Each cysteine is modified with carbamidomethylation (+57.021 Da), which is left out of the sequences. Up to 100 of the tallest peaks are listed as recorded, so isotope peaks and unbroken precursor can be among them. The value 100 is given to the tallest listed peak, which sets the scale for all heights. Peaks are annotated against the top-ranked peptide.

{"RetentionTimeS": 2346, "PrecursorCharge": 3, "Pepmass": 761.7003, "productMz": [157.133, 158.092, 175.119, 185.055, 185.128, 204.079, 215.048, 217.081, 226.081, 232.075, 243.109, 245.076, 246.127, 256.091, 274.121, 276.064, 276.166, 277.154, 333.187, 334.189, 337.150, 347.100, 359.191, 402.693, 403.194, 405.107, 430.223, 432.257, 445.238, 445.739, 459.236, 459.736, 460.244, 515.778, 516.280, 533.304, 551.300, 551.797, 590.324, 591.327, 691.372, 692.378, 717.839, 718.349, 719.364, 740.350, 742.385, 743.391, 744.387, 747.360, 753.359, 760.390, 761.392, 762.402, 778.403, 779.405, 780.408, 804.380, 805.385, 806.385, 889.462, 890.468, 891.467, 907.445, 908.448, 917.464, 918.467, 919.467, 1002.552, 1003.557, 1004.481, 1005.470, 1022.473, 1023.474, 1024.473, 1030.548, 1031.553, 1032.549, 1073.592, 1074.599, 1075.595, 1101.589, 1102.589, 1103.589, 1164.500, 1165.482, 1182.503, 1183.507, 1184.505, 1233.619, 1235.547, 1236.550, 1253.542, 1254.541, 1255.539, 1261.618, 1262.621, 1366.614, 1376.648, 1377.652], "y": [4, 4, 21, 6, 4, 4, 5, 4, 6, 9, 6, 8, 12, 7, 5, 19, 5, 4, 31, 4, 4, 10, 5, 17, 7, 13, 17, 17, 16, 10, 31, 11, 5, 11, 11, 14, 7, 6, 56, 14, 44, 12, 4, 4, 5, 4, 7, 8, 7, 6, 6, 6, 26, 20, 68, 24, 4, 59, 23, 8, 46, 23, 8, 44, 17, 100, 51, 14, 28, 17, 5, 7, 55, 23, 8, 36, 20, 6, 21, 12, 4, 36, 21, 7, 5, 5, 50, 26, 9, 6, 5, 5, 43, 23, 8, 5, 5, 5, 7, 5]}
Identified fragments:
* 175.12 = y1
* 276.17 = y2
* 333.19 = y3
* 432.26 = y4
* 533.30 = y5
* 590.32 = y6
* 691.37 = y7
* 778.40 = y8
* 907.45 = y9
* 1022.47 = y10
* 1182.50 = y11
* 1253.54 = y12
* 1366.61 = y13
* 740.35 = y14 2+
* 274.12 = b2
* 430.22 = b3
* 747.36 = b6
* 804.38 = b7
* 402.69 = b7 2+
* 917.46 = b8
* 459.24 = b8 2+
* 1030.55 = b9
* 515.78 = b9 2+
* 1101.59 = b10
* 551.30 = b10 2+
* 1261.62 = b11
* 1376.65 = b12
* 158.09 = y1-NH3
* 1164.50 = y11-H2O
* 1165.48 = y11-NH3
* 246.13 = a2
* 719.36 = a6
* 1002.55 = a9
* 1073.59 = a10
* 1233.62 = a11
* 157.13 = LA-CO internal
* 185.13 = LA internal
* 204.08 = AC-CO internal
* 217.08 = ES internal
* 232.08 = AC internal
* 245.08 = DE internal
* 276.06 = CD internal
* 347.10 = ACD internal
* 359.19 = TGTV internal
* 405.11 = CDE internal
* 334.19 = y3 isotope
* 403.19 = b7 2+ isotope
* 459.74 = b8 2+ isotope
* 516.28 = b9 2+ isotope
* 551.80 = b10 2+ isotope
* 591.33 = y6 isotope
* 692.38 = y7 isotope
* 779.41 = y8 isotope
* 780.41 = y8 2nd isotope
* 805.39 = b7 isotope
* 806.39 = b7 2nd isotope
* 908.45 = y9 isotope
* 918.47 = b8 isotope
* 919.47 = b8 2nd isotope
* 1003.56 = a9 isotope
* 1023.47 = y10 isotope
* 1024.47 = y10 2nd isotope
* 1031.55 = b9 isotope
* 1032.55 = b9 2nd isotope
* 1074.60 = a10 isotope
* 1075.60 = a10 2nd isotope
* 1102.59 = b10 isotope
* 1103.59 = b10 2nd isotope
* 1183.51 = y11 isotope
* 1184.51 = y11 2nd isotope
* 1254.54 = y12 isotope
* 1255.54 = y12 2nd isotope
* 1262.62 = b11 isotope
* 1377.65 = b12 isotope
Ranking:
1. (+43.01)-MVRPGYGLLACDESTGTVGTR: 0.80
Precursor neutral mass: 2282.079 Da

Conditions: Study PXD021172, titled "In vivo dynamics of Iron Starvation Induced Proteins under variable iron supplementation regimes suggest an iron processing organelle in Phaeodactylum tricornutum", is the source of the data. The sample is from Phaeodactylum tricornutum. Experimental condition: material: cells. Protease: trypsin. Spectra were acquired on Q Exactive Plus.